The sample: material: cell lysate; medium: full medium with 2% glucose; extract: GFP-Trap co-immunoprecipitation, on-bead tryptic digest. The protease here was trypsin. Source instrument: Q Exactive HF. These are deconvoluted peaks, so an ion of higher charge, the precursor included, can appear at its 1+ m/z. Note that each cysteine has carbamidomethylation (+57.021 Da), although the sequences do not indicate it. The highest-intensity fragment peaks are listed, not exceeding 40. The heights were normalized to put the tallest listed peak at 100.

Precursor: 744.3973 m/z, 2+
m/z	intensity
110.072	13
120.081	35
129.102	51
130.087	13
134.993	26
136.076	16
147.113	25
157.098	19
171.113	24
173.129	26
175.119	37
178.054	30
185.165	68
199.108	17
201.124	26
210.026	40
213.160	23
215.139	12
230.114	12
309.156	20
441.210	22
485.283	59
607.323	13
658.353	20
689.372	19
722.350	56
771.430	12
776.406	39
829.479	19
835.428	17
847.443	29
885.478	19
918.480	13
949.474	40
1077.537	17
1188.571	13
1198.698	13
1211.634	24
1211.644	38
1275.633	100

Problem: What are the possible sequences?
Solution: IVPTQNIDTLAM[Oxidation]R
How sure: confident, 99%

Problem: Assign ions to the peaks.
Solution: y1 at 175.119 | a2 at 185.165 | b2 at 213.160 | internal PTQN at 441.210 | y5 at 607.323 | y6-CH4SO at 658.353 | y6 at 722.350 | y7 at 835.428 | y8-CH4SO at 885.478 | y8 at 949.474 | y9 at 1077.537 | y11-CH4SO at 1211.634 | y11 at 1275.633

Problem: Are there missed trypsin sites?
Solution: Zero.

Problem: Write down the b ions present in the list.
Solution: b2.